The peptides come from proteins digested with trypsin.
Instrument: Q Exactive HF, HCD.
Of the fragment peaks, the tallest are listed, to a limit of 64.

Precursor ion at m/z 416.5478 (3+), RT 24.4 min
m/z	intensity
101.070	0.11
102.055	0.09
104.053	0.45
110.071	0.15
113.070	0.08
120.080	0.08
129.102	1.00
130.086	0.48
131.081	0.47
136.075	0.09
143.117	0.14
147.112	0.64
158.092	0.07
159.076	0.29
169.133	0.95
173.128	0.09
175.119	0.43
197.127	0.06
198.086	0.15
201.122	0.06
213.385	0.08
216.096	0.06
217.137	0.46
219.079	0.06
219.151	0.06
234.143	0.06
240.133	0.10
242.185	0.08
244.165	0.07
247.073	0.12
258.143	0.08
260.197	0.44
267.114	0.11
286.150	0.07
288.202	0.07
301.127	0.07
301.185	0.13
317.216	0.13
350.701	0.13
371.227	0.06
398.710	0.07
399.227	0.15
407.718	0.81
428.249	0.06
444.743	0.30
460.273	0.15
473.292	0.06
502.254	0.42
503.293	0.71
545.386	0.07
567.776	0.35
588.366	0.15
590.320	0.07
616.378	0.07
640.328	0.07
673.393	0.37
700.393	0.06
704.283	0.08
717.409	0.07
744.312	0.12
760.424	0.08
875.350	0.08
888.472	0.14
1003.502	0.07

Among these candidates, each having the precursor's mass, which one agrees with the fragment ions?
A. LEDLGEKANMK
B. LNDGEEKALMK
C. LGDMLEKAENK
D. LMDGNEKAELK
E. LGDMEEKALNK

Answer: D

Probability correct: 99%
Assignments:
102.055,Imm-E
104.053,Imm-M
129.102,y1-18
130.086,y1-17
147.112,y1
217.137,a2
219.079,internal MD-28
240.133,internal EK-18
242.185,y2-18
247.073,internal MD
258.143,internal EK
260.197,y2
350.701,y6-17^2+
371.227,y3-18
407.718,y7-17^2+
444.743,y8^2+
460.273,y4
502.254,y9^2+
567.776,y10^2+
588.366,y5
700.393,y6-17
717.409,y6
888.472,y8
1003.502,y9